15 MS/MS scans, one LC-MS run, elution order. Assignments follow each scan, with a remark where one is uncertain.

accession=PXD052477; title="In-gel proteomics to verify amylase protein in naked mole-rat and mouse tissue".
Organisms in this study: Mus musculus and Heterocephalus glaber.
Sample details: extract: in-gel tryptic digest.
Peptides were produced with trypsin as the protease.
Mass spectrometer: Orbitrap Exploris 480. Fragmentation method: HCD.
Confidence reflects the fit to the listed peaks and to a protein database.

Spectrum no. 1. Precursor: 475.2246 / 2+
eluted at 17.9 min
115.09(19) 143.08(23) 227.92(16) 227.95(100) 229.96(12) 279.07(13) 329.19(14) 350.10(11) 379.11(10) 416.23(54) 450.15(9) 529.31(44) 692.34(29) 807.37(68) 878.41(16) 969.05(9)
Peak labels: 329.19 y3 +GPR, 416.23 y4 +S, 529.31 y5 +L, 692.34 y6 +M[+31.9898], 807.37 y7 +D, 878.41 y8 +A, 143.08 b2 +AA, 115.09 a2, 279.07 DM[+31.9898] internal, 350.10 ADM[+31.9898] internal
Putative IDs:
  AADM[+31.9898]LSGPR | probable, 90%
Intensity explained: 65% | Cleavages seen: 6 of 8

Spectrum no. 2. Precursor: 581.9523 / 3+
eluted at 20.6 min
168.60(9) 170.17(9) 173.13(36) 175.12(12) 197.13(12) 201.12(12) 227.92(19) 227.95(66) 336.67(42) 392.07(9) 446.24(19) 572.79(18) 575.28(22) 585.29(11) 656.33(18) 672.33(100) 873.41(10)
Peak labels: 175.12 y1 +R, 446.24 y4 +EAA, 575.28 y5 +E, 672.33 y6 +P, 336.67 y6^2+, 201.12 b2 +SL, 585.29 b11^2+, 173.13 a2, 656.33 PKEETA internal
Putative IDs:
  SLPKEETASEPEEAAR | probable, 90%
Intensity explained: 64% | Cleavages seen: 5 of 15

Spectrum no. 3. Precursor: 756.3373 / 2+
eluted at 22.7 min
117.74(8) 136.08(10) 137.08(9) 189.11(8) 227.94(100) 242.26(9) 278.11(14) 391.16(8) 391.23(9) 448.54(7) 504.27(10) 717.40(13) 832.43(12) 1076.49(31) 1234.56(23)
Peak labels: 504.27 y4, 717.40 y6 +NV, 832.43 y7 +D, 1076.49 y9 +DE, 1234.56 y11 +SA, 278.11 b2 +YN, 136.08 Imm-Y
Putative IDs:
  YNSADEDNVTQ[+0.9840]VR | likely, 65%
  YNSADEDN[+0.9840]VTQVR | unlikely, 20%
These differ only in where the modification sits.

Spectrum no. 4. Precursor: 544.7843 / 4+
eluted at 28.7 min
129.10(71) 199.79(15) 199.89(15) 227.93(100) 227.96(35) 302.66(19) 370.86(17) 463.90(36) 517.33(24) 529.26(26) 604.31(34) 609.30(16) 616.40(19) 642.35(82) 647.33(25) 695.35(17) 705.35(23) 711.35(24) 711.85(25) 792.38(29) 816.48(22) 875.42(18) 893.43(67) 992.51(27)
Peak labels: 604.31 y6, 302.66 y6^2+, 705.35 y7 +T, 792.38 y8 +S, 893.43 y9 +T, 992.51 y10 +V, 711.35 y14^2+, 642.35 b6, 529.26 y5-H2O, 875.42 y9-H2O, 711.85 y14^2+ 13C
Putative IDs:
  GDKELVIGDEKVTSTGT[-18.0106]TTSR | unlikely, 10%
  GDKELVIGDEKVTSTGTT[-18.0106]TSR | unlikely, 10%
  GDKELVIGDEKVTSTGTTT[-18.0106]SR | unlikely, 10%
  GDKELVIGDEKVTSTGTTTS[-18.0106]R | unlikely, 5%
These differ only in where the modification sits.

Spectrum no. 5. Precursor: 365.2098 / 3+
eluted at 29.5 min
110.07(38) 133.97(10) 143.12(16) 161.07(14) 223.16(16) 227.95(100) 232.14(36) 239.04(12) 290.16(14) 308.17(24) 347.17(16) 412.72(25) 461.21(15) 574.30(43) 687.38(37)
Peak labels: 232.14 y2 +GR, 347.17 y3 +N[+0.9840], 461.21 y4 +N, 574.30 y5 +L, 687.38 y6 +I, 412.72 y7^2+ +H, 143.12 a2, 308.17 AVH internal, 110.07 Imm-H
Putative IDs:
  VAVHILNN[+0.9840]GR | confident, 99%
Intensity explained: 60% | Cleavages seen: 6 of 9

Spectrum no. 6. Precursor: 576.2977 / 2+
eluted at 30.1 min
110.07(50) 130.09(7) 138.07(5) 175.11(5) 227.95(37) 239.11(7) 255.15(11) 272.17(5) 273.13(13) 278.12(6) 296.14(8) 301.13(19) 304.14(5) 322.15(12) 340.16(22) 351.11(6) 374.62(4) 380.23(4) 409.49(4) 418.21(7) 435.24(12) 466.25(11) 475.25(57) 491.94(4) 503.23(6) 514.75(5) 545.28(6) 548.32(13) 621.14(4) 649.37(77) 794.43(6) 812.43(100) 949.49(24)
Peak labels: 272.17 y2 +PR, 435.24 y3 +Y, 548.32 y4 +I, 649.37 y5 +T, 812.43 y6 +Y, 949.49 y7 +H, 475.25 y7^2+, 340.16 b3 +TTH, 503.23 b4 +Y, 255.15 y2-NH3, 418.21 y3-NH3, 794.43 y6-H2O, 466.25 y7-H2O^2+, 322.15 b3-H2O, 175.11 a2, 239.11 TH internal, 273.13 HY-CO internal, 301.13 HY internal, 110.07 Imm-H
Putative IDs:
  TTHYTIYPR | confident, 99%
Intensity explained: 81% | Cleavages seen: 6 of 8

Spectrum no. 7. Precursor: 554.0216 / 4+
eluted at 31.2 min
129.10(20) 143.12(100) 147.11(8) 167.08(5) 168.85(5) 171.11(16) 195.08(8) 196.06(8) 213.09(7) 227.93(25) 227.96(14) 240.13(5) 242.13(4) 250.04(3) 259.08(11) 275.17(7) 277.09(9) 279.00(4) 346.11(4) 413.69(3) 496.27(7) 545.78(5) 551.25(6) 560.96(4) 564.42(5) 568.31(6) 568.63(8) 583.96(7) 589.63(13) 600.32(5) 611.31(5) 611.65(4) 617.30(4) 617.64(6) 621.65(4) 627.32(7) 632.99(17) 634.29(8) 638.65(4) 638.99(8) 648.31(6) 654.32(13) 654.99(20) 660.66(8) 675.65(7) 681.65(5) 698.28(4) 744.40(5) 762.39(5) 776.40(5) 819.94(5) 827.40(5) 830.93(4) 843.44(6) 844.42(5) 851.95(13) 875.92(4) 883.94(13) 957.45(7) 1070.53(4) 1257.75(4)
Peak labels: 147.11 y1 +K, 275.17 y2 +Q, 698.28 y5 +MM[+31.9898]E, 413.69 y6^2+ +K, 648.31 y10^2+, 883.94 y14^2+, 589.63 y14^3+, 957.45 y15^2+ +M[+15.9949], 638.65 y15^3+, 681.65 y16^3+ +E, 171.11 b2 +GI, 129.10 y1-H2O, 143.12 a2
Putative IDs:
  GIEM[+15.9949]SEVRLNLEKMM[+31.9898]EQK | unlikely, 20%
  GIEM[+15.9949]SEVRLNLEKM[+31.9898]MEQK | unlikely, 20%
These differ only in where the modification sits.

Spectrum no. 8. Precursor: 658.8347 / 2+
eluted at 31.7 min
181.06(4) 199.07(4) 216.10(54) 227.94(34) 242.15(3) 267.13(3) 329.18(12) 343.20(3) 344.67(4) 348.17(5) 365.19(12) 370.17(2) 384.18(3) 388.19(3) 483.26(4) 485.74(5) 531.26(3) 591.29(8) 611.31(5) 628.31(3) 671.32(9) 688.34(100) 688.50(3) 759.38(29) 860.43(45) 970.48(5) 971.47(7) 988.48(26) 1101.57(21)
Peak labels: 365.19 y2 +W[+3.9949]R, 591.29 y4 +PE, 688.34 y5 +P, 344.67 y5^2+, 759.38 y6 +A, 860.43 y7 +T, 988.48 y8 +Q, 1101.57 y9 +L, 216.10 b2 +SQ, 329.18 b3 +L, 348.17 y2-NH3, 671.32 y5-NH3, 970.48 y8-H2O, 971.47 y8-NH3, 485.74 y8-H2O^2+, 199.07 b2-NH3, 611.31 b6-H2O, 242.15 QL internal, 343.20 LQT internal
Putative IDs:
  SQLQTAPPEW[+3.9949]R | probable, 90%
Intensity explained: 85% | Cleavages seen: 7 of 10

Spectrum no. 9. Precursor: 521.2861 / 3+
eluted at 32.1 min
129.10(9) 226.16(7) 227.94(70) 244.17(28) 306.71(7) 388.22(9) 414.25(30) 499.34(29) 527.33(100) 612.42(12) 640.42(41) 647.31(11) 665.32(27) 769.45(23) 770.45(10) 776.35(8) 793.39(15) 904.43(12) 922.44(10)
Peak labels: 244.17 y2 +PK, 388.22 y4 +GS, 665.32 y6 +SW[+3.9949], 793.39 y7 +Q, 922.44 y8 +E, 414.25 b4, 527.33 b5 +I, 640.42 b6 +I, 769.45 b7 +E, 129.10 y1-H2O, 226.16 y2-H2O, 647.31 y6-H2O, 776.35 y7-NH3, 904.43 y8-H2O, 499.34 a5, 612.42 a6
Putative IDs:
  GRTVIIEQSW[+3.9949]GSPK | probable, 85%
Intensity explained: 81% | Cleavages seen: 7 of 13

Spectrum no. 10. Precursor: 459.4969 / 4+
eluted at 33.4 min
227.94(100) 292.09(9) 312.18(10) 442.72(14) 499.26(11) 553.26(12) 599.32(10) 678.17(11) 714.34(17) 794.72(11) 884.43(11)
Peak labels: 312.18 y2 +HR, 599.32 y4 +C[+71.0371]L, 714.34 y5 +D, 884.43 y7 +GI, 442.72 y7^2+, 499.26 y8^2+ +L
Putative IDs:
  QVKEANPALGIDC[+71.0371]LHR | possible, 40%

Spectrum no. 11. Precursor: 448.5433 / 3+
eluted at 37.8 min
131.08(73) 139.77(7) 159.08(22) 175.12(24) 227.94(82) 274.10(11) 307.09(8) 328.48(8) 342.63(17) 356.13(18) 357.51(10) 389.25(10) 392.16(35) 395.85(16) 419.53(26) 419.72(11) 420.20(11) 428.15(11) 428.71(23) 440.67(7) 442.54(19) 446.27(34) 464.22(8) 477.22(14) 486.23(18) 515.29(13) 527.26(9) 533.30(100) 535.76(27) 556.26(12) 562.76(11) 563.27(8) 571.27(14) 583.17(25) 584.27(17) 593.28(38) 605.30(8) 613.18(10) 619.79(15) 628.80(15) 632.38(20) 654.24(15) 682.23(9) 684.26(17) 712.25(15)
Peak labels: 175.12 y1 +R, 389.25 y3 +TL, 446.27 y4 +G, 533.30 y5 +S, 632.38 y6 +V, 486.23 y9^2+ +D[+37.9469]SV, 535.76 y10^2+ +V, 593.28 y11^2+ +D, 395.85 y11^3+, 628.80 y12^2+ +A, 419.53 y12^3+, 159.08 b2 +SA, 274.10 b3 +D, 613.18 b6 +VD[+37.9469]S, 712.25 b7 +V, 515.29 y5-H2O, 477.22 y9-H2O^2+, 584.27 y11-H2O^2+, 619.79 y12-H2O^2+, 131.08 a2, 684.26 a7, 442.54 precursor-H2O^3+
Putative IDs:
  SADVDSVVSGTLR with a calcium ion in place of two protons (+37.947 Da); the site is not settled | probable, 90%

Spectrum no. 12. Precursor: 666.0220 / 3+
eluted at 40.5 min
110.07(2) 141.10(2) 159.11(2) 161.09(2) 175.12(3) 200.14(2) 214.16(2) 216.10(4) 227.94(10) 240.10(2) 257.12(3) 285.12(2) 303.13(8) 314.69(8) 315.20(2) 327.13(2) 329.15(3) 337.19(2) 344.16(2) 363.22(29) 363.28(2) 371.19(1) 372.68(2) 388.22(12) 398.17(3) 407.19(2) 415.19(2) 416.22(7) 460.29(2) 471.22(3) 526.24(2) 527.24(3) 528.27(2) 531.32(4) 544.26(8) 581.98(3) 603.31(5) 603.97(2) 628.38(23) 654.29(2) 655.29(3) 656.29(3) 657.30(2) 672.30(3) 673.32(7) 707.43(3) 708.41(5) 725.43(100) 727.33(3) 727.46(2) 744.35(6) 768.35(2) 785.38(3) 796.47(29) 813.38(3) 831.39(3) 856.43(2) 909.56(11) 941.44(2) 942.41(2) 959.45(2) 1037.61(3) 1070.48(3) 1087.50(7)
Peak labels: 175.12 y1 +R, 460.29 y4 +ALT, 531.32 y5 +A, 628.38 y6 +P, 314.69 y6^2+, 725.43 y7 +P, 363.22 y7^2+, 796.47 y8 +A, 1037.61 y10 +QL, 707.43 y7-H2O, 708.41 y7-NH3, 216.10 SQ internal, 257.12 QQ internal, 329.15 QEA internal, 337.19 APPA internal, 344.16 SQQ internal, 371.19 IQE internal, 415.19 ASQQ internal
Putative IDs:
  ANNIQEASQQLAPPAALTR isolated at M+3 | unlikely, 30%
  AN[+0.9840]NIQEASQQLAPPAALTR isolated at M+2 | unlikely, 25%
  ANN[+0.9840]IQEASQQLAPPAALTR isolated at M+2 | unlikely, 20%
Either deamidation, or the instrument picked a heavier isotope.

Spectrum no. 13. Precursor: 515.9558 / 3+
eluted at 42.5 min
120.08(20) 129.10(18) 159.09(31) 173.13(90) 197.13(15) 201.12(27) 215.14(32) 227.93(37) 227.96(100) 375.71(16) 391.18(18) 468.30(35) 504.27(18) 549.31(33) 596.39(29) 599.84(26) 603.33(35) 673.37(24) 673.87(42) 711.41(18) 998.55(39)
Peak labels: 468.30 y4, 596.39 y5 +K, 711.41 y6 +D, 998.55 y8 +C[+71.0371]L, 549.31 y9^2+ +V, 599.84 y10^2+ +T, 673.37 y11^2+ +F, 201.12 b2 +SI, 173.13 a2, 197.13 PV internal, 120.08 Imm-F
Putative IDs:
  SIFTVC[+71.0371]LDKPVPR | likely, 75%

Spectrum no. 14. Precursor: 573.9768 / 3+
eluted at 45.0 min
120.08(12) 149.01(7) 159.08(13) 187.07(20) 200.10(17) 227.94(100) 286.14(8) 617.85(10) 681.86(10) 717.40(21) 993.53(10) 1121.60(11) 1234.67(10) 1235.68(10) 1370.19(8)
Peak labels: 993.53 y8, 1121.60 y9 +Q, 1234.67 y10 +L, 617.85 y10^2+, 681.86 y11^2+ +Q, 717.40 y12^2+ +A, 187.07 b2 +DA, 286.14 b3 +V, 159.08 a2, 200.10 AQ internal, 120.08 Imm-F, 1235.68 y10 13C
Putative IDs:
  DAVAQLQDSFRVIEK isolated at M+1 | probable, 90%
Intensity explained: 57% | Cleavages seen: 6 of 14

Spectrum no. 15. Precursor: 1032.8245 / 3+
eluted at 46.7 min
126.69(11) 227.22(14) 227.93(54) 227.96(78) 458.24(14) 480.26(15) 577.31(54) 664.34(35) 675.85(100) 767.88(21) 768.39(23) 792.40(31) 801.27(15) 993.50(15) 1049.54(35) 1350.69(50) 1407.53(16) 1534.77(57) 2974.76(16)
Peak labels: 480.26 y4, 577.31 y5 +P, 664.34 y6 +S, 792.40 y7 +Q, 1049.54 y10 +GSL, 1350.69 y13 +PGF, 675.85 y13^2+, 1534.77 y15 +PS, 767.88 y15^2+, 768.39 y15^2+ 13C
Putative IDs:
  TTSGYSGM[+15.9949]VSSPYGGLPSPGFGSLQSPGFTR isolated at M+1 | possible, 60%